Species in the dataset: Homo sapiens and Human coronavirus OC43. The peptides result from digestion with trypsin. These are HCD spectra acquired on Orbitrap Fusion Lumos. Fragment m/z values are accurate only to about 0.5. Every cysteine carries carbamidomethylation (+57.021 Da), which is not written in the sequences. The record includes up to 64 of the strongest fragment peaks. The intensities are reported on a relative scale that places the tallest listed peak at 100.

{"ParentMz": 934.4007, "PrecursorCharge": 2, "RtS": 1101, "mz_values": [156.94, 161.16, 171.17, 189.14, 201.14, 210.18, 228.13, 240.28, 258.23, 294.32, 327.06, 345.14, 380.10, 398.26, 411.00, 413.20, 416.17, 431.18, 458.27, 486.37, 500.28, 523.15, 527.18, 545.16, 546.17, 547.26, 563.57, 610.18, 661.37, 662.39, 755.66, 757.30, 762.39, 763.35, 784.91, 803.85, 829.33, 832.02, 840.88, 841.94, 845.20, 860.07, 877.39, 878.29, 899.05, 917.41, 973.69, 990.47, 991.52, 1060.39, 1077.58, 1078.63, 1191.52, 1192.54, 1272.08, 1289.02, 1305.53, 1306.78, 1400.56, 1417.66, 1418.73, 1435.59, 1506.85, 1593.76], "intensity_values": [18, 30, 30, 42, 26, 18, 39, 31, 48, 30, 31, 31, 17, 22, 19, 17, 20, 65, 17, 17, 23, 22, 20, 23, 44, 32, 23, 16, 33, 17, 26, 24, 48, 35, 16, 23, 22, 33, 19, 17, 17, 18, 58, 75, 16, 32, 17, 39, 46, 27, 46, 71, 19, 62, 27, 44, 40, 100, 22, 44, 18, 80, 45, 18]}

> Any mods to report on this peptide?
No, none to report.

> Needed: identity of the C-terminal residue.
It is lysine (K).

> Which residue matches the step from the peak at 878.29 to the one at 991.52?
Spacing 113.23 -> leucine or isoleucine (L/I), residue mass 113.08.

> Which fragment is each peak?
* 294.32 = y2
* 431.18 = y3
* 546.17 = y4
* 661.37 = y5
* 762.39 = y6
* 877.39 = y7
* 990.47 = y8
* 1077.58 = y9
* 1191.52 = y10
* 1305.53 = y11
* 189.14 = b2
* 878.29 = b9
* 991.52 = b10
* 413.20 = y3-H2O
* 1060.39 = y9-NH3
* 171.17 = b2-H2O
* 258.23 = b3-H2O
* 345.14 = b4-H2O
* 416.17 = b5-H2O
* 545.16 = b6-H2O
* 161.16 = a2
* 662.39 = y5 iso1

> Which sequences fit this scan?
STSSAENNSLDTDDHFK (confidence 0.99)

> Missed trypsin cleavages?
No site was missed.

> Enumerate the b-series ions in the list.
b2, b9 and b10.

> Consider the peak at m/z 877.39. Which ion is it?
Ion: y7. m/z: 877.39. Corresponds to the last 7 residues (DTDDHFK), charge 1+.

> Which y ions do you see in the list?
y2, y3, y4, y5, y6, y7, y8, y9, y10 and y11.